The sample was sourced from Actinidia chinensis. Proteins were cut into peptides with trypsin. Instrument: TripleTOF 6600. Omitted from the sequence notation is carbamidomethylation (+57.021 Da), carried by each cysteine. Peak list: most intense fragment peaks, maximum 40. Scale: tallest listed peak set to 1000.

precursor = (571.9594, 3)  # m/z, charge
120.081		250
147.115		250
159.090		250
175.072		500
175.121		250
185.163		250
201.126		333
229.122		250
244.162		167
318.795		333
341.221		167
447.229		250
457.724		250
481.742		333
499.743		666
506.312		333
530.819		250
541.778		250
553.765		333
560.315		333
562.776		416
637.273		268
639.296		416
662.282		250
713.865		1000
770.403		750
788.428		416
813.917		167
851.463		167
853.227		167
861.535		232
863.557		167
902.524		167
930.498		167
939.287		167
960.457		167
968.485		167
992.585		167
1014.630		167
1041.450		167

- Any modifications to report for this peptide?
  No.

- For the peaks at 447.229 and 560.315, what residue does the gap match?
  It works out to 113.086, which fits leucine or isoleucine (L/I) (residue mass 113.084).

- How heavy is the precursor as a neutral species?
  Computed: 1712.856 Da. Method: (m/z − 1.00728) × 3.

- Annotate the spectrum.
  147.115 y1 +K | 447.229 y3 +WN | 560.315 y4 +L | 788.428 y6 +DL | 713.865 y11^2+ | 770.403 y12^2+ +L | 813.917 y13^2+ +S | 175.072 b2 +SS | 1041.450 b9 | 159.090 imm W

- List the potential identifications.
  SSLDCHLLDLLWNK 99%

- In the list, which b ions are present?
  b2 and b9.

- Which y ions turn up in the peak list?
  y1, y3, y4, y6, y11, y12 and y13.

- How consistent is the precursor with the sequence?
  The calculated m/z equals 571.9591; accordingly, the error equals +0.5 ppm.

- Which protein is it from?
  COP9 signalosome complex subunit 5a like (CEY00_Acc06905, A0A2R6RH21), residues 240 to 253; it is shared, with other genes numbering 1.